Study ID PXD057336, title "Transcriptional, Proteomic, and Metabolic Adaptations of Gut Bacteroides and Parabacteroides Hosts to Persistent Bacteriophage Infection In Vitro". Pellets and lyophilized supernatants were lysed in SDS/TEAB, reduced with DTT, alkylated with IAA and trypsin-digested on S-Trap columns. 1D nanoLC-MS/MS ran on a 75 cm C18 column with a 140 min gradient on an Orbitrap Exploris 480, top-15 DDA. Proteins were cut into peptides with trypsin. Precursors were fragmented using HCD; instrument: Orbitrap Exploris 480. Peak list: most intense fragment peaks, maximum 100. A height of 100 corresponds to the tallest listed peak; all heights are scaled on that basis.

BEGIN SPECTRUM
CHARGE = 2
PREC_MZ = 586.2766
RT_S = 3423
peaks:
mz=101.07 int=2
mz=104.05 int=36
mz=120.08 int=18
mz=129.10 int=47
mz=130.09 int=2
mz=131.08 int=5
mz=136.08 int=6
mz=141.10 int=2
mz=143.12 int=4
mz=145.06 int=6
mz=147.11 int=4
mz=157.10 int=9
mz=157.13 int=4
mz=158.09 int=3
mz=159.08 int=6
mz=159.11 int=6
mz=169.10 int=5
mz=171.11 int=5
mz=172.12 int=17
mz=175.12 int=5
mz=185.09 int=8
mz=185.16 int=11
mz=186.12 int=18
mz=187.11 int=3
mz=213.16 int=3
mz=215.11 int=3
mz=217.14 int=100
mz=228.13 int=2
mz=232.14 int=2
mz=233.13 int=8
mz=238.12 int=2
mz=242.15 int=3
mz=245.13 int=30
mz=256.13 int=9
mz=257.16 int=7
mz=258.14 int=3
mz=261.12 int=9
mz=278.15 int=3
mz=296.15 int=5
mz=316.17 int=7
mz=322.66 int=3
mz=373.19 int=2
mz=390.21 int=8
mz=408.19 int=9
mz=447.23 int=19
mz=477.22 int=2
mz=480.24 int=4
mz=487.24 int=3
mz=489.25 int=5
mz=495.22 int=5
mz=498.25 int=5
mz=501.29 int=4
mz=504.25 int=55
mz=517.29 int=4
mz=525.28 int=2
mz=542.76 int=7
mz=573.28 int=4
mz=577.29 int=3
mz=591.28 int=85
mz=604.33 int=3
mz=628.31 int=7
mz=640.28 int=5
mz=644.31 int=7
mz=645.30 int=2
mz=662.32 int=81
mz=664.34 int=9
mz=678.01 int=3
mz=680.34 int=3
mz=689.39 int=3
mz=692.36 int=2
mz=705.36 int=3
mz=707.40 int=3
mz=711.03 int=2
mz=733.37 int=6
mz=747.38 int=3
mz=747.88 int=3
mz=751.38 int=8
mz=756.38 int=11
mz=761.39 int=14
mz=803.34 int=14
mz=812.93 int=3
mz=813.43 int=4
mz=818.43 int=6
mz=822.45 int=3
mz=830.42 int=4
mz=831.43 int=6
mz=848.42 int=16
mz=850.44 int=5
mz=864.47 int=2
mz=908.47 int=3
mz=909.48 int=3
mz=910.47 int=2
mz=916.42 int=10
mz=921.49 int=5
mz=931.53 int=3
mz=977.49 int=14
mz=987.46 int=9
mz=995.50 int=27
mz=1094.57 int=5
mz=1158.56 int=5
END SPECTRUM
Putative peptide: SPALYC[Carbamidomethyl]GFEK 0.90
PTMs: carbamidomethylation on C6
Elemental formula: C53H78N12O16S
Monoisotopic mass: 1170.5379 Da
Backbone bonds with an ion: 7 of 9
Observed mass: 1170.539 Da
Peak annotations: y1 (147.11), y4 (480.24), y5 (640.28), y6 (803.34), y7 (916.42), y8 (987.46), y9++ (542.76), b2 (185.09), b3 (256.13), y1-H2O (129.10), y1-NH3 (130.09), y2-H2O (258.14), b3-H2O (238.12), a2 (157.10), a3 (228.13), immonium F (120.08), immonium Y (136.08)
Looks chimeric with: MLAGKPYFSVASGGGTGR/3 at m/z 585.97, with y1 (175.12), y2 (232.14), b2 (245.13), b3 (316.17), b4 (373.19), y4 (390.21), y5 (447.23), b5 (501.29), y6 (504.25), y7 (591.28), y8 (662.32), y9 (761.39), y10 (848.42), b8 (908.47), b9 (995.50), b10 (1094.57), y12 (1158.56)